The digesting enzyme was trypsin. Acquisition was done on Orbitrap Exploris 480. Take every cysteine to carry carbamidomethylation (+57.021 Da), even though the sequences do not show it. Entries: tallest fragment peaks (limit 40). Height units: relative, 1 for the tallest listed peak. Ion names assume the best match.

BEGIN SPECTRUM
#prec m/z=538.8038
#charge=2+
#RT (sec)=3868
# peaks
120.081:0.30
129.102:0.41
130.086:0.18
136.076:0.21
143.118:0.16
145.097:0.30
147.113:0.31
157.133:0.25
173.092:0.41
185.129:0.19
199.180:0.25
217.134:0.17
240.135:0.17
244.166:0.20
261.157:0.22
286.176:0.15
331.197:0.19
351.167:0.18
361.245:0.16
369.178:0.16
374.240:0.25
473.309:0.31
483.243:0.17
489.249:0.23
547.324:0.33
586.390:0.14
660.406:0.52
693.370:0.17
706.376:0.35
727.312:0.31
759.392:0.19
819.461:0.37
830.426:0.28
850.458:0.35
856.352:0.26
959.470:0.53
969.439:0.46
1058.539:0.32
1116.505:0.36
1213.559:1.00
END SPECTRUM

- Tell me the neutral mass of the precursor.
  The expression (m/z − 1.00728) × 2 evaluates to 1075.593 Da.

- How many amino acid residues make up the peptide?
  10 residues in total.

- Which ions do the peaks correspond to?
  y1-H2O = 129.102, y7 = 819.461, y6 = 706.376, y1 = 147.113, immonium F = 120.081, y2 = 244.166, y3 = 331.197, y1-NH3 = 130.086, b3-H2O = 240.135

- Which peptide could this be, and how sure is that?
    GSILEFVSPK, 99%
Probable second peptide in the scan: IAAEGIVEAYIHGGGR/3 at m/z 538.29, with b2 = 185.129, y5 = 483.243, y7 = 759.392, y8 = 830.426, y9 = 959.470, y10 = 1058.539